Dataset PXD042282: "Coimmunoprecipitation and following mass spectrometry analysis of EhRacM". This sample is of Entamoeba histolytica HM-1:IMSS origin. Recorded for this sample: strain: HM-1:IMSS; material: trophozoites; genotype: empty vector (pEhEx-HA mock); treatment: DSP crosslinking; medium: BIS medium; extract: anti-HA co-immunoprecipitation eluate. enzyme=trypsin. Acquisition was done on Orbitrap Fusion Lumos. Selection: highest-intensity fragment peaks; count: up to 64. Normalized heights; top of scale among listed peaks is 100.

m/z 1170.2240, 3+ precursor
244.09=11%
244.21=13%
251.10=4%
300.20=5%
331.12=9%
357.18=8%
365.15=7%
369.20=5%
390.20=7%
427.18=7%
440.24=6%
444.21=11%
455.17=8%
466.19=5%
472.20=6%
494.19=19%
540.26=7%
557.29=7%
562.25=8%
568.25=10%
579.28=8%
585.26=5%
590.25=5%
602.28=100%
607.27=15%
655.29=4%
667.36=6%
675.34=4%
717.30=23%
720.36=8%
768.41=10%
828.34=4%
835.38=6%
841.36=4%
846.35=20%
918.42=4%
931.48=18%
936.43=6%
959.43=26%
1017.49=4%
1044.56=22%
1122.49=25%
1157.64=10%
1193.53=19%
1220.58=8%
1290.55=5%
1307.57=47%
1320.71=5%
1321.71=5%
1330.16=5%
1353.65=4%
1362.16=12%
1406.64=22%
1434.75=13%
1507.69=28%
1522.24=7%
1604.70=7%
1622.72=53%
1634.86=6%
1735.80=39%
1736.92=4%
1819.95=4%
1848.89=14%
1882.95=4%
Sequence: GGNWGISNPGEETNNVM[+15.9949]TSINYILYTNIAGHR, probability 90%
Mods: oxidation on M17 | Formula: C151H230N44O51S | Theoretical neutral mass: 3507.6477 Da | Precursor mass error: +0.7 ppm | Share of listed intensity explained: 20% | Protein match: Antigenic protein P1 (EHI_015380, P20302) | Protein positions: 401-432 | Measured neutral mass: 3507.650 Da | Residues whose order the peaks leave open: G1-G5, I6-N8, P9-V16, M17-T18, S19-I20, N27-I28, G30-R32
Fragment matches: y3 = 369.20 | y4 = 440.24 | b5-17 = 455.17 | b5 = 472.20 | b6-17 = 568.25 | b7-17 = 655.29 | y6 = 667.36 | y7 = 768.41 | y8 = 931.48 | y9 = 1044.56 | y10 = 1157.64 | y11 = 1320.71 | y11+i = 1321.71 | y24-64(2+) = 1330.16 | y24-17(2+) = 1353.65 | y24(2+) = 1362.16 | y12 = 1434.75 | y14 = 1634.86 | y16 = 1882.95